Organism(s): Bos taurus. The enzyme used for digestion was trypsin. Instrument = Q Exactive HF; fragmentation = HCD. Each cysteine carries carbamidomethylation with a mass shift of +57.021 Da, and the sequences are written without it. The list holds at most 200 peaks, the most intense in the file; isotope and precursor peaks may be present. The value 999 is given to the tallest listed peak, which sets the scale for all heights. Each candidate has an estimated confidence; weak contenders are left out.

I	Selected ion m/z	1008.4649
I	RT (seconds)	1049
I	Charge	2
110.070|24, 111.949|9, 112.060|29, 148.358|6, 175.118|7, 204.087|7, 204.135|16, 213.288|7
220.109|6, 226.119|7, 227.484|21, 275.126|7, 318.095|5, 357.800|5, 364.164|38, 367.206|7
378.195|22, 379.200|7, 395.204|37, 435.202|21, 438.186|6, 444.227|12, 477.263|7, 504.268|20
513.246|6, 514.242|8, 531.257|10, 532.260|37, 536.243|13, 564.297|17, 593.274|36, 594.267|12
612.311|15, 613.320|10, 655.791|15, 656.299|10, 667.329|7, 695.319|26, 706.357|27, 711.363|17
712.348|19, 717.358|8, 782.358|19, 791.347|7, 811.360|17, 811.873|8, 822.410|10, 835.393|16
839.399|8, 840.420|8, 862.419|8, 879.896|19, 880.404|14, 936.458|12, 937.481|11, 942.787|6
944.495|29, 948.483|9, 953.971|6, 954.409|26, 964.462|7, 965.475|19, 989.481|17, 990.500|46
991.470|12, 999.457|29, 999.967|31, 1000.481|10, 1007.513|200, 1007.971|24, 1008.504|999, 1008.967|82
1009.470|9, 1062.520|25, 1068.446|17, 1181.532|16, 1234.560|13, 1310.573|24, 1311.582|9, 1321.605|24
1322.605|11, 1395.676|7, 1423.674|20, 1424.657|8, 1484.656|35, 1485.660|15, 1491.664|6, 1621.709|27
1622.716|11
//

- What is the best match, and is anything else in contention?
  TGVHHYSGN[Deamidated]NIELGTACGK
Assignment confidence: fairly high, 95%
Runners-up: -

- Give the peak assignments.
  204.14,y2
364.16,y3
435.20,y4
536.24,y5
593.27,y6
706.36,y7
835.39,y8
948.48,y9
1062.52,y10
1234.56,y12
1321.61,y13
1484.66,y14
1621.71,y15
811.36,y15++
879.90,y16++
395.20,b4
532.26,b5
695.32,b6
782.36,b7
954.41,b9
1068.45,b10
1181.53,b11
1310.57,b12
655.79,b12++
1423.67,b13
514.24,b5-H2O
367.21,a4
504.27,a5
667.33,a6
999.46,p-H2O++
275.13,internal-HH
438.19,internal-HHY
110.07,H immonium
656.30,b12++ 13C
880.40,y16++ 13C
999.97,p-H2O++ 13C
1311.58,b12 13C
1322.61,y13 13C
1485.66,y14 13C
1622.72,y15 13C

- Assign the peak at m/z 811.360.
  Peak m/z 811.360 -> y15++: the last 15 residues (HYSGNNIELGTACGK), charge 2+.

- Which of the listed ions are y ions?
  y2, y3, y4, y5, y6, y7, y8, y9, y10, y12, y13, y14, y15 and y16.

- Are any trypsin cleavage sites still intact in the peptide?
  Zero missed sites.